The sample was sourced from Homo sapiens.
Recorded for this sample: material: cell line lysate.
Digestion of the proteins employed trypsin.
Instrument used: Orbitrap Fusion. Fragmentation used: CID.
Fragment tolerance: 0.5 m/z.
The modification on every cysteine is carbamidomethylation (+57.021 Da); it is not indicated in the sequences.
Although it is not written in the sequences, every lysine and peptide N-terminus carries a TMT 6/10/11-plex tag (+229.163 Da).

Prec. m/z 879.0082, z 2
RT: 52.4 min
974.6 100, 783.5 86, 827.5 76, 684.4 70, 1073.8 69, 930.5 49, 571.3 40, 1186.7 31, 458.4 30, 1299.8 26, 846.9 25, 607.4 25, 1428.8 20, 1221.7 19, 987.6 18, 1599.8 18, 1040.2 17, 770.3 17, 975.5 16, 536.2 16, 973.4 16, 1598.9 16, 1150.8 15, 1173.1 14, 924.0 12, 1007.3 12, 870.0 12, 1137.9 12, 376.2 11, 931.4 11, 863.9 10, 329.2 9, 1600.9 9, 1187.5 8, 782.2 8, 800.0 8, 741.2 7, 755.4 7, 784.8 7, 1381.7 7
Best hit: VELLVFGYACK
Match confidence: high
Molecular formula: C77[13C]8H135N15[15N]2O20S
Theoretical neutral mass: 1755.9999 Da
Error: +1.1 ppm
Backbone bonds with an ion: 10 of 10
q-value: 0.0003
Species: Homo sapiens
Order not fixed by the main ion series: none
Peak identities: 329.2 -> b1 | 376.2 -> y1 | 458.4 -> b2 | 536.2 -> y2 | 571.3 -> b3 | 607.4 -> y3 | 684.4 -> b4 | 755.4 -> a5 | 770.3 -> y4 | 783.5 -> b5 | 827.5 -> y5 | 870.0 -> precursor-H2O 2+ | 930.5 -> b6 | 931.4 -> b6 iso1 | 974.6 -> y6 | 975.5 -> y6 iso1 | 987.6 -> b7 | 1073.8 -> y7 | 1150.8 -> b8 | 1186.7 -> y8 | 1187.5 -> y8 iso1 | 1221.7 -> b9 | 1299.8 -> y9 | 1381.7 -> b10 | 1428.8 -> y10